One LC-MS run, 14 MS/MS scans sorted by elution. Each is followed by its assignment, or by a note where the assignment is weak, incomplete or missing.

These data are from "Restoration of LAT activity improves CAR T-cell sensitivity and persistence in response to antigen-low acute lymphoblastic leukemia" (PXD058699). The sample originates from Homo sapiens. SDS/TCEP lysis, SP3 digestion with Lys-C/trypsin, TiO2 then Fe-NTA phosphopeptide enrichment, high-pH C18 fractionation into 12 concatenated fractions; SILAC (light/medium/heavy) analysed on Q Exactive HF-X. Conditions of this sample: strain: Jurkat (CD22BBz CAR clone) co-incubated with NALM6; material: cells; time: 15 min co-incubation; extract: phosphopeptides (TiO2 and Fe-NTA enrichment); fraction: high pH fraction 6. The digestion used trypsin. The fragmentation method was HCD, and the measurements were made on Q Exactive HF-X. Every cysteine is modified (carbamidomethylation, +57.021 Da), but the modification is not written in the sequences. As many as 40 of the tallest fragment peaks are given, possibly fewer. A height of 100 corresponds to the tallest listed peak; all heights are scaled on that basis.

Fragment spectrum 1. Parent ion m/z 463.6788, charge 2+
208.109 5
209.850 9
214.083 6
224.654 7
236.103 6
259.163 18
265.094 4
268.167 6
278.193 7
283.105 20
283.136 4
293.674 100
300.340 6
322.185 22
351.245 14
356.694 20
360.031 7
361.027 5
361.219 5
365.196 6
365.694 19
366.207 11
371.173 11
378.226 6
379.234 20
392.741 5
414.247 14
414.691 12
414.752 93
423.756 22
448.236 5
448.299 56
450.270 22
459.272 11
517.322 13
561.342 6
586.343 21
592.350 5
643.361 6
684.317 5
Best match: SGS(ph)S(ph)PGLR(+6), 65% / S(ph)GSS(ph)PGLR(+6), 10% / none of these, 25%
Precursor neutral mass: 925.343 Da
Ions assigned for the first candidate:
- b3-H3PO4, 214.083
- y4++, 224.654
- y5-H3PO4++, 259.163
- int(PGL), 268.167
- y3, 351.245
- y7-H3PO4++, 371.173
- parent-H3PO4++, 414.691
- y4, 448.299
- y5-H3PO4, 517.322
- y6-H3PO4, 684.317

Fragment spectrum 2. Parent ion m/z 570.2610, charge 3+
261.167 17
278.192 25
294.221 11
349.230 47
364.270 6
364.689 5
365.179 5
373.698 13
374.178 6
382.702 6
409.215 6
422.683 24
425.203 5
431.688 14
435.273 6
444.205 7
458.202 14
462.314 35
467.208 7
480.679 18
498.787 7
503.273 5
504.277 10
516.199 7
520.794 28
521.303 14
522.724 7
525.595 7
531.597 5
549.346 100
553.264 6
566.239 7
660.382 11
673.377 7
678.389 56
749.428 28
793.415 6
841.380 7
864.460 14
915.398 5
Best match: K(+4)R(+6)S(ph)S(ph)SEDAESLAPR(+6), 45% / K(+4)R(+6)S(ph)SS(ph)EDAESLAPR(+6), 40% / K(+4)R(+6)SS(ph)S(ph)EDAESLAPR(+6), 15%
Precursor neutral mass: 1707.761 Da
Ions assigned for the first candidate:
- y2-NH3, 261.167
- y2, 278.192
- y3, 349.230
- b3-H3PO4, 364.270
- b6-H3PO4++, 374.178
- b7-H3PO4++, 431.688
- y4, 462.314
- b8-H3PO4++, 467.208
- b7++, 480.679
- b8++, 516.199
- y5, 549.346
- y6-H2O, 660.382
- y6, 678.389
- y7, 749.428
- y8, 864.460

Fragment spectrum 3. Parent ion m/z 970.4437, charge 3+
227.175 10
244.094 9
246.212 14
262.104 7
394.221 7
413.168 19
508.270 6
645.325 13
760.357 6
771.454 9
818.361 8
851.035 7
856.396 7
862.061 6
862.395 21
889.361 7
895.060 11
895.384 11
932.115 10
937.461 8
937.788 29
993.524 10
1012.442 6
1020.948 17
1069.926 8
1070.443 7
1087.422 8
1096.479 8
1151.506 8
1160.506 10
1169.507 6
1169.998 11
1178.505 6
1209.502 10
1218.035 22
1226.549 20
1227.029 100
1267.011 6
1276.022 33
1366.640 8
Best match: LLK(+4)PGEEPS(ph)EYTDEEDTK(+4)DHNK(+4)QD, 65% / LLK(+4)PGEEPSEYT(ph)DEEDTK(+4)DHNK(+4)QD, 25%
Precursor neutral mass: 2908.309 Da
Ions assigned for the first candidate:
- b2, 227.175
- y2-H2O, 244.094
- int(LK(+4)), 246.212
- y2, 262.104
- y3, 394.221
- int(PGEE), 413.168
- y4, 508.270
- y5, 645.325
- y6, 760.357
- b7, 771.454
- y22+++, 895.060
- parent-H3PO4+++, 937.788
- y8, 993.524
- y17-H3PO4++, 1020.948
- y17++, 1069.926
- y20-H3PO4++, 1178.505
- y21-H3PO4++, 1227.029
- y21-H2O++, 1267.011
- y21++, 1276.022
- y11, 1366.640

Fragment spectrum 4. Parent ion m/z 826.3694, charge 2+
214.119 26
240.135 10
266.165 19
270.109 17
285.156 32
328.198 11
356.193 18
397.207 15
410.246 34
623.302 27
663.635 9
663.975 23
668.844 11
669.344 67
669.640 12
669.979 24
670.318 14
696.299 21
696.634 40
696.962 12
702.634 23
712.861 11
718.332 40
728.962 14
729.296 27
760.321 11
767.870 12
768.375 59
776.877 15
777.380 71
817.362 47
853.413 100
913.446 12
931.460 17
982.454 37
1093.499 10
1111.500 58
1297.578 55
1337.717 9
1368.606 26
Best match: ESPGDLTR(+6)S(ph)PEMDK(+4), 80% / ESPGDLT(ph)R(+6)SPEMDK(+4), 5% / none of these, 15%
Precursor neutral mass: 1650.724 Da
Ions assigned for the first candidate:
- y2, 266.165
- int(PGD), 270.109
- y3, 397.207
- y5, 623.302
- y12-H3PO4++, 669.344
- y13-H3PO4++, 712.861
- y12++, 718.332
- parent-H3PO4++, 777.380
- parent-H2O++, 817.362
- b9-H3PO4, 931.460

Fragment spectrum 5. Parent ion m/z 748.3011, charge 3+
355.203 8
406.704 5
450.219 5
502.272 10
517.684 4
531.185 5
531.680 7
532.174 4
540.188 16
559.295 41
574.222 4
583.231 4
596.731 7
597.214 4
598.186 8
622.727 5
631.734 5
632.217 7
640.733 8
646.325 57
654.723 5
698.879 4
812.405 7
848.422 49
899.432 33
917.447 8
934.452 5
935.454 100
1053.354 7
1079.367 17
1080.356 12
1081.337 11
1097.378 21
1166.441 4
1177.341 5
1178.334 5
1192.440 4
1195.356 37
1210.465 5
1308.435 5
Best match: DSTS(ph)QHDDDNISTTSGFSSR(+6), 40% / DS(ph)TSQHDDDNISTTSGFSSR(+6), 30% / DST(ph)SQHDDDNISTTSGFSSR(+6), 15%
Precursor neutral mass: 2241.881 Da
Ions assigned for the first candidate:
- y3, 355.203
- y4, 502.272
- y5, 559.295
- b10++, 598.186
- y6, 646.325
- b11++, 654.723
- y8, 848.422
- y9-H2O, 917.447
- y9, 935.454
- b10-H3PO4, 1097.378
- b10-H2O, 1177.341
- b10-NH3, 1178.334
- b10, 1195.356
- b11-H3PO4, 1210.465
- b11, 1308.435

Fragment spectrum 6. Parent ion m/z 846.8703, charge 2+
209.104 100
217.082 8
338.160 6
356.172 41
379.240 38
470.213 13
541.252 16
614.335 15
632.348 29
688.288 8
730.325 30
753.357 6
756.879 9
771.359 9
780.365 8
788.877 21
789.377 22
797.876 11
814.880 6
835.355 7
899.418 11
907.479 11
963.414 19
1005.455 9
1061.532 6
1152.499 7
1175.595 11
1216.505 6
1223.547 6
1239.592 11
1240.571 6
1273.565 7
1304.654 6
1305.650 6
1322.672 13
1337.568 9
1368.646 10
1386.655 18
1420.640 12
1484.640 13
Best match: AHFNAM(ox)FQPSS(ph)PTR(+6), 95%
Theoretical neutral mass: 1691.7223 Da; Explained intensity: 72%; Precursor neutral mass: 1691.726 Da
Ions assigned:
- b2, 209.104
- b3-H2O, 338.160
- b3, 356.172
- y3, 379.240
- b4, 470.213
- b5, 541.252
- y6-H3PO4, 632.348
- b6, 688.288
- y6, 730.325
- b7-CH4SO, 771.359
- parent-H3PO4++, 797.876
- b7, 835.355
- b8-CH4SO, 899.418
- y8-H3PO4, 907.479
- b8, 963.414
- y8, 1005.455
- y9, 1152.499
- y11-H3PO4, 1239.592
- y11-CH4SO, 1273.565
- y11, 1337.568
- y12-H3PO4, 1386.655
- y12-CH4SO, 1420.640
- y12, 1484.640

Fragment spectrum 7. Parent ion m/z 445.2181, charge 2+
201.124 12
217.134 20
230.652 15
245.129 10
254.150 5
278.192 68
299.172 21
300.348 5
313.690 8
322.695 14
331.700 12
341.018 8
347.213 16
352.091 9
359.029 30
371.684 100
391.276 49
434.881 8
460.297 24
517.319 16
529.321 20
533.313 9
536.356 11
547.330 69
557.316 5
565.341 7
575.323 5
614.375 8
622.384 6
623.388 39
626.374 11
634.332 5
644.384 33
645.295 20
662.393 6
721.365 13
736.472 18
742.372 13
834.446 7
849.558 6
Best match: FPSS(ph)PLR(+6), 99%
Theoretical neutral mass: 888.4202 Da; Explained intensity: 45%; Precursor neutral mass: 888.422 Da
Ions assigned:
- a2, 217.134
- y4-H3PO4++, 230.652
- b2, 245.129
- y6-H3PO4++, 322.695
- int(PSS(ph)), 352.091
- y6++, 371.684
- y3, 391.276
- y4-H3PO4, 460.297
- y5-H3PO4, 547.330
- y6-H3PO4, 644.384

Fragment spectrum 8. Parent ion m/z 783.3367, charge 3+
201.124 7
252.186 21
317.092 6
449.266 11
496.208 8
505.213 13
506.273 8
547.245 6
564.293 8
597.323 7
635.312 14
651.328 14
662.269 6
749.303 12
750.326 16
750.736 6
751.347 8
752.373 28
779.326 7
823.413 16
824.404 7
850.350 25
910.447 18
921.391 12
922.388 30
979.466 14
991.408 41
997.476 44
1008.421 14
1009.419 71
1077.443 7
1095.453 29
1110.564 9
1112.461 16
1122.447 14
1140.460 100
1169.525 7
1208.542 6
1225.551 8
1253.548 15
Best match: R(+6)DDIEDGDSMISSATSDTGS(ph)AK(+4), 70% / R(+6)DDIEDGDSMISSATSDT(ph)GSAK(+4), 30%
Precursor neutral mass: 2346.988 Da
Ions assigned for the first candidate:
- int(IS), 201.124
- y5-H3PO4, 449.266
- b9-H2O++, 496.208
- b9++, 505.213
- b4, 506.273
- y5, 547.245
- y6-H3PO4, 564.293
- b5, 635.312
- y7-H3PO4, 651.328
- y6, 662.269
- y7, 749.303
- y8-H3PO4, 752.373
- y9-H3PO4, 823.413
- y8, 850.350
- y10-H3PO4, 910.447
- y9, 921.391
- b8, 922.388
- b9-H2O, 991.408
- y11-H3PO4, 997.476
- y10, 1008.421
- b9, 1009.419
- y11-H2O, 1077.443
- y11, 1095.453
- y12-H3PO4, 1110.564
- a10, 1112.461
- b10-H2O, 1122.447
- b10, 1140.460
- y12, 1208.542
- a11, 1225.551
- b11, 1253.548

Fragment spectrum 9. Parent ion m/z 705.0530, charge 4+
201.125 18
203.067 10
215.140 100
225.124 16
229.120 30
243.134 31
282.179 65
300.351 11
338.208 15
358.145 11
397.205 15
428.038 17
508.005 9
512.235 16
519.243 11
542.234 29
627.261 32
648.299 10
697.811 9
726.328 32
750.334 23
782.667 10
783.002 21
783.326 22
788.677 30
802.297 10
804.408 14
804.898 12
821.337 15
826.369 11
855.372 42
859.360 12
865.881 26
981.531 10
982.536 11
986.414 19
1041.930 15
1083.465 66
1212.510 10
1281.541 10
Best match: ELLDSDS(ph)DK(+4)PCK(+4)EEPMEVDDDMK(+4), 60% / ELLDS(ph)DSDK(+4)PCK(+4)EEPMEVDDDMK(+4), 40%
Precursor neutral mass: 2816.183 Da
Ions assigned for the first candidate:
- int(LD-CO), 201.125
- int(DS), 203.067
- a2, 215.140
- b2-H2O, 225.124
- int(LD), 229.120
- b2, 243.134
- y2, 282.179
- b3-H2O, 338.208
- int(EPM), 358.145
- y3, 397.205
- y4, 512.235
- y9++, 542.234
- y5, 627.261
- int(PCK(+4)EE), 648.299
- y6, 726.328
- y20+++, 821.337
- y7, 855.372
- b14-NH3++, 859.360
- y14++, 865.881
- y8, 986.414
- y9, 1083.465
- y10, 1212.510

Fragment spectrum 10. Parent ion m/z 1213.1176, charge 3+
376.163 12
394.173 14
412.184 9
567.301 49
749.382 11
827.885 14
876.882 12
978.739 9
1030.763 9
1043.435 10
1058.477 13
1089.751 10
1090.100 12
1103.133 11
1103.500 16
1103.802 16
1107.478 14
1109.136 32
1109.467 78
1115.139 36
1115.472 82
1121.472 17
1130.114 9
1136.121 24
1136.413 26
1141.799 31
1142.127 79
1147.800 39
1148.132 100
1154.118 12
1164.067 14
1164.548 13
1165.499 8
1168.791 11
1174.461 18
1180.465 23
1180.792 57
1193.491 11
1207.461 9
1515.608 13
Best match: GPTSS(ph)PCEEEGDEGEEDRT(ph)S(ph)DLRDEASSVTR, 30% / none of these, 70%
Precursor neutral mass: 3636.331 Da
Ions assigned:
- b5-H3PO4, 412.184
- y10++, 567.301
- y7, 749.382
- y14-H3PO4++, 827.885
- y14++, 876.882
- y19-H3PO4++, 1107.478
- parent-H3PO4+++, 1180.465
- parent-H3PO4+++ iso1, 1180.792
- y21-H3PO4++, 1193.491
- y26-H3PO4++, 1515.608

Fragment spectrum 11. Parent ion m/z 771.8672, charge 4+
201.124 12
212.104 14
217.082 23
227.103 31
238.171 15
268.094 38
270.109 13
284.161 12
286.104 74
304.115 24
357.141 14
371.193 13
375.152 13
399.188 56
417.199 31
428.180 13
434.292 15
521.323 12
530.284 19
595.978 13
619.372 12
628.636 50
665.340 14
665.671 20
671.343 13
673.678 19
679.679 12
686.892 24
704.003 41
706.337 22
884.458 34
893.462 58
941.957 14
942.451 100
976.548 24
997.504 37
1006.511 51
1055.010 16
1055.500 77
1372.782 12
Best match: DTSLLASATDPEPCSS(ph)PHR(+6)PQMVSPVSK(+4), 65% / DTSLLASATDPEPCS(ph)SPHR(+6)PQMVSPVSK(+4), 25%
Precursor neutral mass: 3083.440 Da
Ions assigned for the first candidate:
- int(SL), 201.124
- b2, 217.082
- int(PE), 227.103
- y2, 238.171
- int(VSP), 284.161
- b3-H2O, 286.104
- b3, 304.115
- int(SPVS), 371.193
- int(SATD), 375.152
- b4-H2O, 399.188
- b4, 417.199
- y4, 434.292
- y5, 521.323
- b5, 530.284
- y16+++, 628.636
- y12++, 686.892
- y18+++, 704.003
- y16-H3PO4++, 893.462
- y16++, 942.451
- y9, 976.548
- y18-H3PO4++, 1006.511
- y18++, 1055.500
- y12, 1372.782

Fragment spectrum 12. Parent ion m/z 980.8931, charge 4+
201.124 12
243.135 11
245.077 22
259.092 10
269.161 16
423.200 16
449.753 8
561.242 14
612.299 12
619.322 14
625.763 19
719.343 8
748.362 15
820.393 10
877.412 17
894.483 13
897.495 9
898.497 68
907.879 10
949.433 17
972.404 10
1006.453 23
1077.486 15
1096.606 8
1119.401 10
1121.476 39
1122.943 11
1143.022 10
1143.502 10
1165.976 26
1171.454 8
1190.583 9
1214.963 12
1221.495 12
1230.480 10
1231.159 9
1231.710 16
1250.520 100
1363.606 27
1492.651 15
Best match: DLGHPVEEEDELESGDQEDEDDES(ph)EDPGK(+4)DLDHI, 90%
Theoretical neutral mass: 3919.5378 Da; Explained intensity: 75%; Precursor neutral mass: 3919.543 Da
Ions assigned:
- a2, 201.124
- int(EL), 243.135
- int(ED), 245.077
- int(EE), 259.092
- y2, 269.161
- b4, 423.200
- y8++, 449.753
- b10++, 561.242
- y5, 612.299
- b6, 619.322
- b11++, 625.763
- b7, 748.362
- b8, 877.412
- y8, 898.497
- y16-H3PO4++, 907.879
- y17-H3PO4++, 972.404
- b9, 1006.453
- b10, 1121.476
- y21-H3PO4++, 1165.976
- y20++, 1171.454
- y21++, 1214.963
- b11, 1250.520
- b12, 1363.606
- b13, 1492.651

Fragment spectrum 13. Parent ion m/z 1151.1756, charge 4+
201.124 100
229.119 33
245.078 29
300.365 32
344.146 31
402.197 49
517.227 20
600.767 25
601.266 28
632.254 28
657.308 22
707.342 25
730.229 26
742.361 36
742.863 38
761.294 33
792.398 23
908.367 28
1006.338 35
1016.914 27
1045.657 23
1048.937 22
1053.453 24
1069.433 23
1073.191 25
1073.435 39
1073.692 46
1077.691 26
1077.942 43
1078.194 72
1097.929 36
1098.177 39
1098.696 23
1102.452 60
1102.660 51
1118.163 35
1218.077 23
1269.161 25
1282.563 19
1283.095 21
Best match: DLDEEGS(ph)EKELHENVLDKELEENDS(ph)ENS(ph)EFEDDGS(ph)EK, 45% / none of these, 55%
Precursor neutral mass: 4600.673 Da
Ions assigned:
- a2, 201.124
- b2, 229.119
- b3, 344.146
- y4-H3PO4, 402.197
- y5-H3PO4, 517.227
- y6-H3PO4, 632.254
- y6, 730.229
- y7-H3PO4, 761.294
- y8-H3PO4, 908.367
- y8, 1006.338
- b17++, 1016.914

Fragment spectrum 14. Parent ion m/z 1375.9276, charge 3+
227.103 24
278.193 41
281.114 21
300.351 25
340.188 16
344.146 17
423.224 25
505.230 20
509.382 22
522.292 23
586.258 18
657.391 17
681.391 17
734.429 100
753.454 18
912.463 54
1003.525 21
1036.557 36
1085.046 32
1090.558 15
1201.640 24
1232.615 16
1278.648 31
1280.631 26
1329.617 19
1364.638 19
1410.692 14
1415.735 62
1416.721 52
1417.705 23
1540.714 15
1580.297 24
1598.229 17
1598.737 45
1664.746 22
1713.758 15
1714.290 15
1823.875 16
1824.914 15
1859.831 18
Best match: IFDEVMGCFSDS(ph)PPQS(ph)PTFPEAGHTSLYDEDK(+4)VPR(+6), 50% / IFDEVMGCFS(ph)DSPPQS(ph)PTFPEAGHTSLYDEDK(+4)VPR(+6), 10% / none of these, 40%
Precursor neutral mass: 4124.761 Da
Ions assigned for the first candidate:
- y2, 278.193
- int(DEV), 344.146
- b4, 505.230
- y4, 509.382
- y6, 753.454
- y16++, 912.463
- y19++, 1085.046
- y23-H3PO4++, 1280.631
- y23++, 1329.617